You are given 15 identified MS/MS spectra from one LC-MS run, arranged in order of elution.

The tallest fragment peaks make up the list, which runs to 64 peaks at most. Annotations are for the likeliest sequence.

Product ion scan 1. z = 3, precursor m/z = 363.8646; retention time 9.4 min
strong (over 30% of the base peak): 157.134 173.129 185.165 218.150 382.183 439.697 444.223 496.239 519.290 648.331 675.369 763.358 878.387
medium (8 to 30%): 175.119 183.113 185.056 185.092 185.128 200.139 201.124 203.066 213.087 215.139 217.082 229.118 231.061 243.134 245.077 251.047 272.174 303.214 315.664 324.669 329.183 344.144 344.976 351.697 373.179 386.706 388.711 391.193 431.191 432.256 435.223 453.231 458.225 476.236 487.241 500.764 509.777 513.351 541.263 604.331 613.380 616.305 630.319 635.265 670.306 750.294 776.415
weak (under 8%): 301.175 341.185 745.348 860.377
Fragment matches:
- 444.22: y8-H2O++
- 157.13: a2
- 218.15: y2
- 675.37: y6
- 201.12: y2-NH3
- 776.42: y7
- 388.71: y7++
- 476.24: y4
- 604.33: y5
- 200.14: y2-H2O
- 453.23: y8++
- 185.13: b2
- 500.76: y9-H2O++
- 329.18: y3-H2O
- 509.78: y9++
- 458.23: y4-H2O
Candidates:
  ALETAKEEAK: 0.99
Molecular formula: C46H80N12O18 | Mass error: +0.6 ppm | Share of listed intensity explained: 29% | Bonds covered: 7 of 9 | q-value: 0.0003 | Observed mass: 1088.572 Da
Another precursor seems to contribute: VLDDESERK, 3+, precursor 364.18. Ions: y2 303.21, y3 432.26, y4 519.29, y5 648.33, y6 763.36, y7 878.39

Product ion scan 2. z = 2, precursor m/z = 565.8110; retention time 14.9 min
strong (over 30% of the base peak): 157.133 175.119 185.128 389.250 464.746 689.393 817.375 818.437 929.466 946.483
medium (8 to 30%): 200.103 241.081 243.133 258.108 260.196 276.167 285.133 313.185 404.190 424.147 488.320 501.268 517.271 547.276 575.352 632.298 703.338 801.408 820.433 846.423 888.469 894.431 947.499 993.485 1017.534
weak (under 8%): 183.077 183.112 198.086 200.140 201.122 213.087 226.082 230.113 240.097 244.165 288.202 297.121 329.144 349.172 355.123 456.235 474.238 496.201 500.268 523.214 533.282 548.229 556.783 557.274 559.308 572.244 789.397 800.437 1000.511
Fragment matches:
- 818.44: y7
- 157.13: a2
- 689.39: y6
- 946.48: y8
- 464.75: y8-H2O++
- 185.13: b2
- 389.25: y3
- 175.12: y1
- 929.47: y8-NH3
- 575.35: y5
- 1017.53: y9
- 276.17: y2
- 200.10: internal-AQ
- 488.32: y4
- 313.19: b3
- 801.41: y7-NH3
- 258.11: internal-QE
- 1000.51: y9-NH3
- 329.14: internal-AQE
- 230.11: internal-QE-CO
- 500.27: y9-H2O++
- 240.10: internal-QE-H2O
- 800.44: y7-H2O
Candidates:
  LAQENSVLTR: 0.99
Molecular formula: C47H83N15O17 | Mass error: -1.5 ppm | Share of listed intensity explained: 62% | Bonds covered: 9 of 9 | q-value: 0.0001 | Observed mass: 1129.607 Da

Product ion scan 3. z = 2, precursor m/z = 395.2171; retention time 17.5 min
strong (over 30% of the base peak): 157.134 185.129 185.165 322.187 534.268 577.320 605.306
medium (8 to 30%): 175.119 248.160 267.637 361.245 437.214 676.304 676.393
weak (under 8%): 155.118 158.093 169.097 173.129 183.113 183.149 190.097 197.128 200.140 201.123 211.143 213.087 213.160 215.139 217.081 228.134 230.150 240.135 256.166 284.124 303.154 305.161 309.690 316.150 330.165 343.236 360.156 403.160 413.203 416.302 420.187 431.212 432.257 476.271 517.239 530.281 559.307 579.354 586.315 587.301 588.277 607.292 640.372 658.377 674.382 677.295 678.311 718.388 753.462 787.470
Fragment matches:
- 322.19: y2
- 157.13: a2
- 605.31: y5
- 185.13: b2
- 534.27: y4
- 267.64: y4++
- 437.21: y3
- 175.12: y1
- 305.16: y2-NH3
- 588.28: y5-NH3
- 158.09: y1-NH3
- 517.24: y4-NH3
- 256.17: b3
- 213.09: internal-PD
- 420.19: y3-NH3
- 169.10: internal-AP
- 303.15: y5++
- 718.39: y6
- 284.12: internal-APD
- 360.16: internal-PDF
Candidates:
  AIAPDFR: 0.99
Molecular formula: C36H56N10O10 | Mass error: +2.0 ppm | Share of listed intensity explained: 64% | Bonds covered: 6 of 6 | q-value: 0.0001 | Observed mass: 788.420 Da

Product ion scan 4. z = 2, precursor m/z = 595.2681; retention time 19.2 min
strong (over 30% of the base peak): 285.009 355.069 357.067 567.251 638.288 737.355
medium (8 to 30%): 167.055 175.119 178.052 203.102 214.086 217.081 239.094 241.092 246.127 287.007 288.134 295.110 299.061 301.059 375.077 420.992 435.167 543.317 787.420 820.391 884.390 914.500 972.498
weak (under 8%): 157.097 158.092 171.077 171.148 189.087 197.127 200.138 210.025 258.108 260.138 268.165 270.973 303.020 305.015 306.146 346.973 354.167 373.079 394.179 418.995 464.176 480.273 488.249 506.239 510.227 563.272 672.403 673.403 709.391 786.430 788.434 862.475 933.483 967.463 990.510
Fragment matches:
- 638.29: y6
- 737.36: y7
- 567.25: y5
- 175.12: y1
- 288.13: b3-H2O
- 820.39: y8-CH4SO
- 884.39: y8
- 435.17: b4-H2O
- 967.46: y9-CH4SO
- 306.15: b3
- 158.09: y1-NH3
- 488.25: b5-CH4SO
- 394.18: internal-FM(ox)V
- 510.23: y4
- 563.27: p-CH4SO++
Candidates:
  GTFM(ox)VAGGYDR: 0.99
Molecular formula: C51H76N14O17S | Mass error: -1.4 ppm | Share of listed intensity explained: 35% | Bonds covered: 6 of 10 | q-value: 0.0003 | Observed mass: 1188.522 Da

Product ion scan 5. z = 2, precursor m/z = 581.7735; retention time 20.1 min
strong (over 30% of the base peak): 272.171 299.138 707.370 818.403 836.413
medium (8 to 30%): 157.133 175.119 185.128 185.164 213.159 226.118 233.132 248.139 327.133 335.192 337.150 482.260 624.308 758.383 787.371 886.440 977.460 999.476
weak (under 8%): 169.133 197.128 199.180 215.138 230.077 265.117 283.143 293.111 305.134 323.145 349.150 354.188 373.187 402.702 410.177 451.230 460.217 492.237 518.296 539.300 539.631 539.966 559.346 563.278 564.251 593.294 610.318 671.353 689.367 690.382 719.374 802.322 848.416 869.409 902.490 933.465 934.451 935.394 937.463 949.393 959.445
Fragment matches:
- 299.14: a2
- 707.37: y6
- 836.41: y7
- 818.40: y7-H2O
- 327.13: b2
- 482.26: y4
- 999.48: y8
- 226.12: internal-PQ
- 335.19: y3
- 293.11: internal-YE
- 373.19: internal-PQF
- 354.19: y6++
- 610.32: y5
- 593.29: y5-NH3
- 265.12: internal-YE-CO
- 460.22: internal-PQFS
Candidates:
  YYEPQFSTK: 0.99
Molecular formula: C55H75N11O17 | Mass error: -1.5 ppm | Share of listed intensity explained: 49% | Bonds covered: 6 of 8 | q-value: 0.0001 | Observed mass: 1161.532 Da

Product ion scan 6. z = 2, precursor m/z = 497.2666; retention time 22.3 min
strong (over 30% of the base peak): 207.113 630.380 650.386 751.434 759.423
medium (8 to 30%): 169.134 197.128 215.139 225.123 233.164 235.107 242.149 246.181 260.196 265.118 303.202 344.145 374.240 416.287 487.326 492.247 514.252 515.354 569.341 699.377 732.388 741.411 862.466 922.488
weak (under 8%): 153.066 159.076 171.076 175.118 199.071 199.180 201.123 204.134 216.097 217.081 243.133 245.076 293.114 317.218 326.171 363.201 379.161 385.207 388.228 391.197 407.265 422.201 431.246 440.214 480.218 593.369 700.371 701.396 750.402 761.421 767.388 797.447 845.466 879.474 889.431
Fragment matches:
- 207.11: a2
- 759.42: y7
- 630.38: y6
- 303.20: y3
- 235.11: b2
- 515.35: y5
- 416.29: y4
- 344.15: internal-EDV
- 741.41: y7-H2O
- 922.49: y8
- 246.18: y2
- 385.21: internal-DVLG
Candidates:
  AYEDVLGVK: 0.99
Molecular formula: C45H72N10O15 | Mass error: +0.8 ppm | Share of listed intensity explained: 40% | Bonds covered: 7 of 8 | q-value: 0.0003 | Observed mass: 992.519 Da

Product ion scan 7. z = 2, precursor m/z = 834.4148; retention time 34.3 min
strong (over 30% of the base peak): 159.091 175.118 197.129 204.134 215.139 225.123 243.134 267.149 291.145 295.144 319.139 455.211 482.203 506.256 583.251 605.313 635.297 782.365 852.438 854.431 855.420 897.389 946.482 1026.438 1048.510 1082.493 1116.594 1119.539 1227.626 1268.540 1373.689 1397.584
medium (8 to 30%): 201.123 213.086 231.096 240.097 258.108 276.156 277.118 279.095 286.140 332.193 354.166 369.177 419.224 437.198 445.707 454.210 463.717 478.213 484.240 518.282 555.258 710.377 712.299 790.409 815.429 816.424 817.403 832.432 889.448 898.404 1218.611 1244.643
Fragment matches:
- 267.15: a2
- 1116.59: y10
- 946.48: y8
- 295.14: b2
- 605.31: y5
- 1373.69: y12
- 1227.63: y11-NH3
- 1244.64: y11
- 832.43: y7
- 518.28: y4
- 276.16: y2
Candidates:
  FFEQGLNNLSLEEK: 0.99
Molecular formula: C75H114N18O25 | Mass error: -3.1 ppm | Share of listed intensity explained: 22% | Bonds covered: 8 of 13 | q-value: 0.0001 | Observed mass: 1666.815 Da

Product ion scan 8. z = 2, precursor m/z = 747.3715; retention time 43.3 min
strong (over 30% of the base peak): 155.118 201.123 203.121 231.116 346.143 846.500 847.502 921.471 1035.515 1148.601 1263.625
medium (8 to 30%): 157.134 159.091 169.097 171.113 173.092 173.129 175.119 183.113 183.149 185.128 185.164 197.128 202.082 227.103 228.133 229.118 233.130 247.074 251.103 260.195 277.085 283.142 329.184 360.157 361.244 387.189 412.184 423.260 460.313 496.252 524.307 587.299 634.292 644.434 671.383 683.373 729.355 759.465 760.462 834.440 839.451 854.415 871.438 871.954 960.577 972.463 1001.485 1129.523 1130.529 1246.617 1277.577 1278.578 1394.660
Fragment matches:
- 1263.63: y10
- 203.12: a2
- 1035.52: y8
- 346.14: b3
- 921.47: y7
- 201.12: internal-DL-CO
- 1148.60: y9
- 231.12: b2
- 260.20: y2
- 247.07: internal-MD
- 524.31: y4
- 834.44: y6
- 1394.66: y11
- 423.26: y3
- 228.13: internal-LN
- 229.12: internal-DL
- 360.16: internal-MDL
- 251.10: internal-SY
- 412.18: internal-YFT
- 202.08: internal-NS
Candidates:
  VMDLNSYFTYLK: 0.99
Molecular formula: C70H104N14O20S | Mass error: +0.8 ppm | Share of listed intensity explained: 49% | Bonds covered: 9 of 11 | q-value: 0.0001 | Observed mass: 1492.728 Da

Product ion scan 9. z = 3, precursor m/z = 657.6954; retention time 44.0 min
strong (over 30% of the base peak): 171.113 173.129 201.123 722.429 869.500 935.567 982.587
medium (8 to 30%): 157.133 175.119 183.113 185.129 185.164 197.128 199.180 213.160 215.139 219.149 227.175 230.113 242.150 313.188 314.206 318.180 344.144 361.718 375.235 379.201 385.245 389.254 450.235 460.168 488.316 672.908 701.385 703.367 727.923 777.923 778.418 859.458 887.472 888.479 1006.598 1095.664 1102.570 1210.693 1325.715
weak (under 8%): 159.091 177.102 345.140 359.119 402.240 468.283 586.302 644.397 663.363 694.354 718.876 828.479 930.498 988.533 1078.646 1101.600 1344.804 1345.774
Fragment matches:
- 722.43: y6
- 869.50: y7
- 982.59: y8
- 171.11: b2
- 318.18: b3
- 1325.72: y11
- 175.12: y1
- 361.72: y6++
- 1102.57: b10
- 199.18: internal-IL-CO
- 460.17: internal-TQDD
- 230.11: internal-TQ
- 375.24: y3
- 1095.66: y9
- 488.32: y4
- 313.19: y5++
- 197.13: internal-LT-H2O
- 778.42: y13++ isotope
- 227.18: internal-IL
- 1210.69: y10
- 215.14: internal-LT
- 344.14: internal-DDI
- 777.92: y13++
- 1078.65: y9-NH3
- 359.12: internal-QDD
- 345.14: internal-TQD
- 663.36: y11++
- 718.88: y12-NH3++
Candidates:
  IGFVTQDDILFPHLTVR: 0.99
Molecular formula: C92H143N23O25 | Mass error: +0.9 ppm | Share of listed intensity explained: 52% | Bonds covered: 13 of 16 | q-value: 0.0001 | Observed mass: 1970.064 Da
Another precursor seems to contribute: SLLALQGPLAAPVLQHLTK, 3+, precursor 657.40. Ions: b2 201.12, b3 314.21, b4 385.25, y8 935.57, y9 1006.60, y13 1344.80

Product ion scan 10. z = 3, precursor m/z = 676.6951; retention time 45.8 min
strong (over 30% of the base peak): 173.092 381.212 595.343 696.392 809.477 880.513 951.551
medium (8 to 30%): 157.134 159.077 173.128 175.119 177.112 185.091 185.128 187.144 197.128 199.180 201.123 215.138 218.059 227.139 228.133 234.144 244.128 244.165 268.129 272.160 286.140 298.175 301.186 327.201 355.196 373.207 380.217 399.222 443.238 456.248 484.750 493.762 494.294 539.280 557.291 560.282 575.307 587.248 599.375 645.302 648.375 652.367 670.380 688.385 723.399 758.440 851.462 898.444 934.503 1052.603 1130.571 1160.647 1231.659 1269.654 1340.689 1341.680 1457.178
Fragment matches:
- 880.51: y8
- 173.09: b2
- 696.39: y6
- 809.48: y7
- 951.55: y9
- 381.21: y3
- 595.34: y5
- 234.14: y2
- 1052.60: y10
- 272.16: b3
- 1269.65: y12
- 201.12: internal-VT
- 298.18: y5++
- 215.14: internal-TL
- 244.17: a3
- 688.39: b7
- 670.38: b7-H2O
- 575.31: b6
- 187.14: internal-TL-CO
- 494.29: y4
- 185.13: internal-LA
- 373.21: b4
- 173.13: internal-VT-CO
- 557.29: b6-H2O
- 1340.69: y13
- 157.13: internal-LA-CO
- 197.13: internal-TL-H2O
- 355.20: b4-H2O
- 218.06: internal-GC(cam)
- 456.25: b5-H2O
- 244.13: internal-TAA
Candidates:
  TAVTTTLAGC(cam)TAALTTLFSK: 0.99
Molecular formula: C88H150N22O30S | Mass error: +1.3 ppm | Share of listed intensity explained: 67% | Bonds covered: 15 of 19 | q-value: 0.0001 | Observed mass: 2027.063 Da

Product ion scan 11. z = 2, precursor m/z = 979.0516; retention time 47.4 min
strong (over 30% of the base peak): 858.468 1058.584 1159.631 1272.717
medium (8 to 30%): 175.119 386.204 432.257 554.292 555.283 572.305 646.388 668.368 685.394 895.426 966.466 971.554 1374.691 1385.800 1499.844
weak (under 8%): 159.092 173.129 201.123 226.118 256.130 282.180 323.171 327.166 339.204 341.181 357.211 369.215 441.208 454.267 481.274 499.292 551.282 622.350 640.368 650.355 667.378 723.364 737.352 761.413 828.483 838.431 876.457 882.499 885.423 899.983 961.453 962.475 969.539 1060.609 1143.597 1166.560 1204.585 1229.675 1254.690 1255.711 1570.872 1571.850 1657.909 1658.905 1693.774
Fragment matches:
- 858.47: y8
- 1159.63: y11
- 1272.72: y12
- 1058.58: y10
- 971.55: y9
- 646.39: y6
- 1385.80: y13
- 1499.84: y14
- 685.39: b7
- 554.29: b6-H2O
- 555.28: b6-NH3
- 432.26: y4
- 668.37: b7-NH3
- 175.12: y1
- 386.20: internal-SANL
- 572.31: b6
- 1658.91: y16 isotope
- 201.12: b2
- 667.38: b7-H2O
- 282.18: b3-H2O
- 173.13: a2
- 1657.91: y16
- 1570.87: y15
- 761.41: y7
- 882.50: b9-NH3
- 369.22: b4-H2O
Candidates:
  LSVSANLLTSLPDTIGSLR: 0.99
Molecular formula: C85H149N23O29 | Mass error: -0.3 ppm | Share of listed intensity explained: 72% | Bonds covered: 14 of 18 | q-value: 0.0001 | Observed mass: 1956.089 Da

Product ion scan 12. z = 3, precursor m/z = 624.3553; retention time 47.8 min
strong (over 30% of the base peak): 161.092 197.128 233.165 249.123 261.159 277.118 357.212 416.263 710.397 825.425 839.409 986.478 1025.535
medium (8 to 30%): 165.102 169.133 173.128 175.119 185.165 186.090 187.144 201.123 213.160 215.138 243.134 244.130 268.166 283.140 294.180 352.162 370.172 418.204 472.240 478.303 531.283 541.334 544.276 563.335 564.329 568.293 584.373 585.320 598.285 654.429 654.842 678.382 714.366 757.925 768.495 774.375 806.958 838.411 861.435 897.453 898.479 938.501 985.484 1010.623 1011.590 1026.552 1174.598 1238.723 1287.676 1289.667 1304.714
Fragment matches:
- 249.12: a2
- 277.12: b2
- 357.21: y4
- 161.09: y2
- 861.44: b7
- 1287.68: b11
- 268.17: internal-PVA
- 757.93: b13++
- 768.50: y8
- 472.24: internal-LDDK
- 1010.62: y10
- 1174.60: b10
- 584.37: y6
Candidates:
  FELDDKILEALKVPVAA: 0.90
Molecular formula: C87H143N19O26 | Mass error: -0.6 ppm | Share of listed intensity explained: 25% | Bonds covered: 7 of 16 | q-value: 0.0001 | Observed mass: 1870.044 Da

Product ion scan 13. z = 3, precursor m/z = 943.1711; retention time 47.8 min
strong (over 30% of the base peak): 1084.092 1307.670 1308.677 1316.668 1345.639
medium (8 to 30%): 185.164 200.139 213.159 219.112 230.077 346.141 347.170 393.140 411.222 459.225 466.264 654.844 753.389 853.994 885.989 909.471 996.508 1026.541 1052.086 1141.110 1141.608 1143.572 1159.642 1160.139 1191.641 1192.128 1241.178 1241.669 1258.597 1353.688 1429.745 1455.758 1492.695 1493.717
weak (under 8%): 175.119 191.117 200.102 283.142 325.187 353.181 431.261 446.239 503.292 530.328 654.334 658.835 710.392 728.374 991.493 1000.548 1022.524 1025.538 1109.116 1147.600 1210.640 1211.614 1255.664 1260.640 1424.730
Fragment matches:
- 1084.09: y20++
- 347.17: b3
- 1191.64: y22++
- 885.99: y16++
- 1241.67: y23++ isotope
- 1141.61: y21++ isotope
- 1052.09: y20-CH4SO++
- 1160.14: y22-CH4SO++ isotope
- 1141.11: y21++
- 1241.18: y23++
- 219.11: b2
- 853.99: y16-CH4SO++
- 1159.64: y22-CH4SO++
- 191.12: a2
- 1109.12: y21-CH4SO++
- 431.26: y4
- 530.33: y5
- 446.24: b4
Candidates:
  FAQVTNPAIDPLREGLVM(ox)SLEVNLGK: 0.90
Molecular formula: C125H207N33O39S | Mass error: -1.2 ppm | Share of listed intensity explained: 28% | Bonds covered: 8 of 25 | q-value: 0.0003 | Observed mass: 2826.491 Da

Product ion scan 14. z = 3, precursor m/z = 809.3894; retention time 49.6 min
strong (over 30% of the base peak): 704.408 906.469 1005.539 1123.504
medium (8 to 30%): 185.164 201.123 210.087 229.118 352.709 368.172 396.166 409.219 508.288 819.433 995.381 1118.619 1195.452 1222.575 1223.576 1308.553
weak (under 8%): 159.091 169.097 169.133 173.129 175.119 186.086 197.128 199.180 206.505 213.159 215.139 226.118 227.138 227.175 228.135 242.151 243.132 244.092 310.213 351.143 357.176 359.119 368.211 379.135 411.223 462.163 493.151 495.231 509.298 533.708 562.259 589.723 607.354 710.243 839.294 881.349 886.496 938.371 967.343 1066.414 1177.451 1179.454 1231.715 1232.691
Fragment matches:
- 704.41: y6
- 906.47: y8
- 1005.54: y9
- 1195.45: b11
- 819.43: y7
- 1118.62: y10
- 201.12: a2
- 1308.55: b12
- 229.12: b2
- 352.71: y6++
- 185.16: internal-IV-CO
- 409.22: y3
- 508.29: y4
- 995.38: b9
- 197.13: internal-PV
- 175.12: y1
- 199.18: internal-II-CO
- 1066.41: b10
- 169.13: internal-PV-CO
- 227.18: internal-II
- 1231.72: y11
- 1177.45: b11-H2O
- 607.35: y5
- 215.14: internal-EI-CO
- 213.16: internal-IV
- 411.22: internal-DPVV
- 244.09: internal-QD
- 243.13: internal-EI
- 357.18: b3
- 186.09: internal-GGA
- 242.15: internal-LQ
- 359.12: internal-QDD
Candidates:
  DLQDDFM(ox)GGAEIIVSDPVVSFR: 0.99
Molecular formula: C106H164N26O37S | Mass error: -0.3 ppm | Share of listed intensity explained: 66% | Bonds covered: 14 of 21 | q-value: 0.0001 | Observed mass: 2425.146 Da

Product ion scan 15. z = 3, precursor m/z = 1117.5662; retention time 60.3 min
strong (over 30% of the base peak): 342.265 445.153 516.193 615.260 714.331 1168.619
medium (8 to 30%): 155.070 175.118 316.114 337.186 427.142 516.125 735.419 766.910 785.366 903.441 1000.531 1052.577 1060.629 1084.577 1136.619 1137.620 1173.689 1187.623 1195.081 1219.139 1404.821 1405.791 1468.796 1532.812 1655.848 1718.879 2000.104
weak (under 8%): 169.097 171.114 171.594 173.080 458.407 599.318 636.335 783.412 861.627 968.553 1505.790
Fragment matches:
- 516.19: b5
- 615.26: b6
- 445.15: b4
- 1168.62: y22++
- 714.33: b7
- 1532.81: y13
- 766.91: y13++
- 1084.58: y20++
- 1000.53: y18++
- 1718.88: y15
- 1052.58: y20-CH4SO++
- 175.12: y1
- 1136.62: y22-CH4SO++
- 337.19: internal-PAPA
- 1173.69: y10
- 316.11: b3
- 785.37: b8
- 1219.14: y23++
- 427.14: b4-H2O
- 1060.63: y9
- 169.10: internal-PA
- 171.11: internal-AV
Candidates:
  (ac)-SGEEAVVAETPAPAPALGEPM(ox)DIM(ox)TALQLVLR: 0.90
Molecular formula: C145H240N36O50S2 | Mass error: -0.5 ppm | Share of listed intensity explained: 68% | Bonds covered: 15 of 31 | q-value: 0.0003 | Observed mass: 3349.677 Da

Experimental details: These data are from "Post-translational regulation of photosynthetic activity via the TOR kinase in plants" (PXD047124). Sample organism: Nicotiana benthamiana. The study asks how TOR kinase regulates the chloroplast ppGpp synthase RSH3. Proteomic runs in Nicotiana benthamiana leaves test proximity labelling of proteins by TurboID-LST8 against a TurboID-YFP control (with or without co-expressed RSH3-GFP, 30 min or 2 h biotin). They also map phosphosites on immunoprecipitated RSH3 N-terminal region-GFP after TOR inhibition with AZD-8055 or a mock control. Protease: trypsin. Instrument used: Q Exactive. Fragmentation used: HCD.